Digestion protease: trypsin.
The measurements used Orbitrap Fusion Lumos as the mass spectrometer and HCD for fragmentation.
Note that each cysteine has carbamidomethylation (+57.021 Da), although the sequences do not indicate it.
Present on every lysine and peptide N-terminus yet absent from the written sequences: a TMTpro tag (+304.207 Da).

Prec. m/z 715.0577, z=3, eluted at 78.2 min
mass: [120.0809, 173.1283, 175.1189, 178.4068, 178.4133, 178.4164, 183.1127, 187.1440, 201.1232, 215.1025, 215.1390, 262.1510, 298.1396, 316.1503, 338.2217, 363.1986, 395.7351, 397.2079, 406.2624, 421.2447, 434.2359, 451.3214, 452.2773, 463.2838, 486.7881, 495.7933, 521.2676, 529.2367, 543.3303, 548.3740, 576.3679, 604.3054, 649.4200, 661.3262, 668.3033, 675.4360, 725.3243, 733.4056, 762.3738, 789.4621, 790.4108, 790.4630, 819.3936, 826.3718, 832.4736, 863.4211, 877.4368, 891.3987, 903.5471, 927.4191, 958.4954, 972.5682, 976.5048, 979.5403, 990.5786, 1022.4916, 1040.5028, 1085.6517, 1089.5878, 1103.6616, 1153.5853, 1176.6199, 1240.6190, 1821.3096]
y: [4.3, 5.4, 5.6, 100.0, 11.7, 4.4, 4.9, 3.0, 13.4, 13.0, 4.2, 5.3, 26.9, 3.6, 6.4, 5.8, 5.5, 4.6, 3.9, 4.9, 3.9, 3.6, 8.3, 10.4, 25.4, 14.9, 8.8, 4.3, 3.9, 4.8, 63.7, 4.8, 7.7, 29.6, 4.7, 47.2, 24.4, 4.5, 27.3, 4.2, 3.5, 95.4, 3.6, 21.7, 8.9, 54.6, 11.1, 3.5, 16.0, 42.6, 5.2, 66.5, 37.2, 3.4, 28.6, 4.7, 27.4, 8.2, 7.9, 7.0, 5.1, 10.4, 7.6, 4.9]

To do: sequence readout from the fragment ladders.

The precursor has m/z 715.0577 and charge 3+, which gives a neutral mass of 2142.151 Da.

y-ion ladder, read starting at the C-terminus, from H2O plus a proton (19.018):
y1 175.1189: +156.1011 = R
y2 262.1510: +87.0321 = S
y3 363.1986: +101.0476 = T
y4 434.2359: +71.0373 = A
y5 521.2676: +87.0317 = S
y6 668.3033: +147.0357 = M(+15.99)
y7 725.3243: +57.0210 = G
y8 826.3718: +101.0475 = T
y9 927.4191: +101.0473 = T
y10 1040.5028: +113.0837 = L/I
y11 1153.5853: +113.0825 = L/I
y12 1240.6190: +87.0337 = S
From the last y ion to the intact peptide (MH+): 902.54 = an unresolved gap

Starting from a proton (1.007), the b series reads from the N-terminus:
b1 406.2624: +405.2551 = T with the terminal +304.21
b2 463.2838: +57.0214 = G
b3 576.3679: +113.0841 = L/I
b4 675.4360: +99.0681 = V
b5 790.4630: +115.0270 = D
b6 903.5471: +113.0841 = L/I
b7 990.5786: +87.0315 = S
b8 1103.6616: +113.0830 = L/I

Match: TGIVDISILTTGM(ox)SATSR, calculated mass 2142.153 Da. The masses do not tell L from I, so that choice is not read from the ladders.

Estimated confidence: 99%
Interpreted peaks:
175.1189,y1+
262.1510,y2+
363.1986,y3+
434.2359,y4+
521.2676,y5+
668.3033,y6+
725.3243,y7+
826.3718,y8+
927.4191,y9+
1040.5028,y10+
1153.5853,y11+
1240.6190,y12+
406.2624,b1+
463.2838,b2+
576.3679,b3+
675.4360,b4+
790.4630,b5+
903.5471,b6+
990.5786,b7+
1103.6616,b8+
604.3054,y6-CH4SO+
661.3262,y7-CH4SO+
762.3738,y8-CH4SO+
863.4211,y9-CH4SO+
976.5048,y10-CH4SO+
1022.4916,y10-H2O+
1089.5878,y11-CH4SO+
1176.6199,y12-CH4SO+
972.5682,b7-H2O+
1085.6517,b8-H2O+
548.3740,a3+
173.1283,internal-IS-CO
183.1127,internal-IS-H2O
187.1440,internal-LT-CO
201.1232,internal-IS
215.1025,internal-VD
215.1390,internal-LT
298.1396,internal-DIS-H2O
316.1503,internal-DIS
Likely also present: EADLVFISVNTPTK (3+, m/z 714.75): y1+ 451.3214, y3+ 649.4200, b4+ 733.4056, b5+ 832.4736, b6+ 979.5403